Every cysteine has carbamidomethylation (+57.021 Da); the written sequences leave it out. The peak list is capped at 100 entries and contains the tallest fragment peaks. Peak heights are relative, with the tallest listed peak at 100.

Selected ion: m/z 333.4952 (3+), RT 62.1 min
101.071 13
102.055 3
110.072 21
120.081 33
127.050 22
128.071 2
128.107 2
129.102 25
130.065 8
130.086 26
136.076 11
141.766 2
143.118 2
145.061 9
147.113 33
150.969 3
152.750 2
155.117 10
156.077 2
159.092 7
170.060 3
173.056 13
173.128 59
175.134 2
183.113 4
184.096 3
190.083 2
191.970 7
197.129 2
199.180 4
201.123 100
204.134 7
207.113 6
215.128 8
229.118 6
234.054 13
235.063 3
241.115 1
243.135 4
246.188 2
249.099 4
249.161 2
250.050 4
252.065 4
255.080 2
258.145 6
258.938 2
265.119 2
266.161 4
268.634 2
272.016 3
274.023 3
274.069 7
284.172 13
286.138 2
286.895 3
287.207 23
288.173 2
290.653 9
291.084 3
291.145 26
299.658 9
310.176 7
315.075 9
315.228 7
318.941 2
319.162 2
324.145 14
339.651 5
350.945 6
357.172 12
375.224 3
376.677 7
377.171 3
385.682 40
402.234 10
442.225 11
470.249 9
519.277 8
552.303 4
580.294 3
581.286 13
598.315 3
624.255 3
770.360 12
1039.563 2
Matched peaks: 147.11 = y1 +K; 284.17 = y2 +H; 470.25 = y3 +W; 598.32 = y4 +Q; 299.66 = y4^2; 357.17 = y5^2 +D; 770.36 = y6 +G; 385.68 = y6^2; 442.23 = y7^2 +L; 229.12 = b2 +N[Deamidated]L; 286.14 = b3 +G; 129.10 = y1-18; 130.09 = y1-17; 266.16 = y2-18; 581.29 = y4-17; 291.15 = y4-17^2; 376.68 = y6-18^2; 377.17 = y6-17^2; 201.12 = a2; 258.15 = a3; 145.06 = internal GD-28; 173.06 = internal GD; 324.15 = internal WH; 101.07 = imm. Q; 110.07 = imm. H; 159.09 = imm. W
Best hit: N[Deamidated]LGDQWHK (confidence 0.99)
Molecular formula: C44H63N13O14
Theoretical neutral mass: 997.4617 Da
Protein match: Ribose-5-phosphate isomerase (RPIA, P49247)
Species: Homo sapiens
Measured neutral mass: 997.464 Da
Residues the ladder does not order: none

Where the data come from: The sample comes from Homo sapiens. The sample: material: colorectal tissue, microdissected cells (FFPE); clinical group: adenoma. Digest: trypsin. How were the ions fragmented? By HCD.